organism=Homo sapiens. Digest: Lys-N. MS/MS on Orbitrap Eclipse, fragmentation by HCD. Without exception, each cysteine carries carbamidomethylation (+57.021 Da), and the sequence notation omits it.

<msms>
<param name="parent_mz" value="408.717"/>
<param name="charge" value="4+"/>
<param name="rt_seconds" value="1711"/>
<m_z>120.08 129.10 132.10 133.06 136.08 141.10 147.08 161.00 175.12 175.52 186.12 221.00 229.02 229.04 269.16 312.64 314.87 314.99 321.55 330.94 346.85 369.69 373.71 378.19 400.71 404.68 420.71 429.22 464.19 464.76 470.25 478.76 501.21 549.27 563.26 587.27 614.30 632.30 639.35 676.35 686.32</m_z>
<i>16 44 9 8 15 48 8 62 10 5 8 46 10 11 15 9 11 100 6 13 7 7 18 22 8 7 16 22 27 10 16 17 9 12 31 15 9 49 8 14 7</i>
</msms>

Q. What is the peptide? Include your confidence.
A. KGRICNQVLVCER - 99%

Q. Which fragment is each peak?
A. y4 = 563.26 | y3 = 464.19 | b7++ = 429.22 | b8++ = 478.76 | b7-NH3++ = 420.71 | b8-NH3++ = 470.25 | y5 = 676.35 | y1 = 175.12 | b2 = 186.12

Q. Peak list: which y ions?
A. y1, y3, y4 and y5.